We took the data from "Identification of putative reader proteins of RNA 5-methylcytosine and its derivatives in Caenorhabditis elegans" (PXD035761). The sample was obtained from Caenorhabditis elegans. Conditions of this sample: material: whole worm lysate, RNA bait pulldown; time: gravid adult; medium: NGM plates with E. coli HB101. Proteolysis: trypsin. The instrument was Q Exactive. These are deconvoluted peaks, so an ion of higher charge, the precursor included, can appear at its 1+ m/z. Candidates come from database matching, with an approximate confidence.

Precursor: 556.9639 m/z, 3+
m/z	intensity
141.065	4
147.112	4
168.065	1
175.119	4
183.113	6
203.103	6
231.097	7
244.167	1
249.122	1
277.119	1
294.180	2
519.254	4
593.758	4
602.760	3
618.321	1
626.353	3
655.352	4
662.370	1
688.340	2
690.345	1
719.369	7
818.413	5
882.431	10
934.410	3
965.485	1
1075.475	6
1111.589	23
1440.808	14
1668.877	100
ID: (ac)-ADTAVARRPSAPTTGR (0.90)
Modified residues: acetylation on the N-terminus; Calculated monoisotopic mass: 1667.8703 Da; Error: -0.3 ppm; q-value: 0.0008; Protein: Large ribosomal subunit protein eL33 (rpl-35A, P49180); Residues: 2-17; Protein's organism: Caenorhabditis elegans; Precursor neutral mass: 1667.870 Da
Marked peaks: 175.119 -> y1; 1440.808 -> y14; 618.321 -> b12^2; 719.369 -> b14^2; 626.353 -> y12-NH3^2; 1668.877 -> prec